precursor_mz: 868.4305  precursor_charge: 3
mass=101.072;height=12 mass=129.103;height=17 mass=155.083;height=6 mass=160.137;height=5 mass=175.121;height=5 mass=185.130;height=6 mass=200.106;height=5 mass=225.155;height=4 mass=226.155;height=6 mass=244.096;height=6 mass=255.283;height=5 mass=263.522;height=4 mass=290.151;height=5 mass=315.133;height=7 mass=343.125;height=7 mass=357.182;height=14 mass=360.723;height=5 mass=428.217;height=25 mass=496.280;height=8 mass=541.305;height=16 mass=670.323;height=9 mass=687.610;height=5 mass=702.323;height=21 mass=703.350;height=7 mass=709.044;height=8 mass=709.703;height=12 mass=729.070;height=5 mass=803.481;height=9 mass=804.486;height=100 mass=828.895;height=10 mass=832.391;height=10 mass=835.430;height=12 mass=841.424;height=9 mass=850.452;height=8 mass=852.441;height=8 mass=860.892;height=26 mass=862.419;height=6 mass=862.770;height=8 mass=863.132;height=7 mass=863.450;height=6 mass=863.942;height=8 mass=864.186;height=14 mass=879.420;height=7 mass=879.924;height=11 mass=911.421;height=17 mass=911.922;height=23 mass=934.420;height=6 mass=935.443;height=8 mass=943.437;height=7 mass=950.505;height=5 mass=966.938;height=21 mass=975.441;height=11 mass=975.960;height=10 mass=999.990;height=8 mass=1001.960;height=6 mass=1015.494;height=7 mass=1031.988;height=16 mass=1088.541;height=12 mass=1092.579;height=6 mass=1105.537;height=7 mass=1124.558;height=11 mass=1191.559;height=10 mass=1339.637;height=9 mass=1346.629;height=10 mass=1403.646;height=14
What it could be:
1. LDQALLQTGPYPDSYYQEM[+15.9949]RAK	fairly high
Mods: oxidation on M19
Calculated mass: 2602.2374 Da
Intensity explained: 47%
Bond coverage: 9 of 21
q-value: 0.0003
Interpreted peaks: {"Q immonium": 101.072, "y(1)-H2O": 129.103, "internal DQA": 315.133, "b(3)": 357.182, "b(4)": 428.217, "b(5)": 541.305, "y(11)-CH4SO²⁺": 670.323, "y(11)²⁺": 702.323, "y(14)-CH4SO²⁺": 828.895, "y(13)²⁺": 832.391, "y(14)²⁺": 860.892, "p-H2O³⁺": 862.419, "p-NH3³⁺": 862.770, "y(15)-CH4SO²⁺": 879.420, "y(15)-CH4SO²⁺+i": 879.924, "y(15)²⁺": 911.421, "y(15)²⁺+i": 911.922, "y(16)-NH3²⁺": 966.938, "y(16)²⁺": 975.441, "y(17)-CH4SO²⁺": 999.990, "y(17)²⁺": 1031.988, "y(18)²⁺": 1088.541, "y(9)": 1191.559, "y(11)-CH4SO": 1339.637, "y(11)": 1403.646}

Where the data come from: The sample was obtained from Acididesulfobacillus acetoxydans. The sample: strain: DSM 29876; material: cells; medium: anoxic basal medium with glycerol and yeast extract; time: mid-exponential phase; treatment: nitrate as electron acceptor (20 mM nitrate). The enzyme used for digestion was trypsin. Precursors were fragmented using HCD; instrument: Orbitrap Exploris 480.